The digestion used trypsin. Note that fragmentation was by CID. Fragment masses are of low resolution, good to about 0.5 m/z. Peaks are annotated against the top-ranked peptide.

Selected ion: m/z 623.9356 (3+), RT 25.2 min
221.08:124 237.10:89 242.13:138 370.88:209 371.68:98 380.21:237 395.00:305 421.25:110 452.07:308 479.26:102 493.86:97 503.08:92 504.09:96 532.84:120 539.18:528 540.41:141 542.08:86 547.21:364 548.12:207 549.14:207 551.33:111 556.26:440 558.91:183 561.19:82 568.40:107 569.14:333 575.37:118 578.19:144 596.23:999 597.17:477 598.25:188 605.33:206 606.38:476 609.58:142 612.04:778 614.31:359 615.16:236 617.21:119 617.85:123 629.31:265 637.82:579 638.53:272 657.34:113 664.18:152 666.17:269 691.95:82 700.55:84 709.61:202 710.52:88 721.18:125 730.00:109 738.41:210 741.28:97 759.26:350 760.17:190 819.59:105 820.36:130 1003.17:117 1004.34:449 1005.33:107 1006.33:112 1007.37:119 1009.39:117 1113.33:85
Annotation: 395.00 y3, 452.07 y4, 539.18 y5, 596.23 y6, 759.26 y7, 380.21 y7(2+), 664.18 b5, 556.26 b10(2+), 637.82 b11(2+), 666.17 b12(2+), 738.41 b14(2+), 578.19 y6-H2O, 547.21 b10-H2O(2+), 657.34 b12-H2O(2+), 597.17 y6+i, 760.17 y7+i
Suggested sequence: KNEYESSGSEYGSGYGR
Match confidence: probable
Modifications: none | Calculated mass: 1868.7813 Da | Error: +2.0 ppm | Matched intensity: 41% | Bonds covered: 6 of 16 | Order not fixed by the main ion series: K1-E5, S6-E10, Y15-R17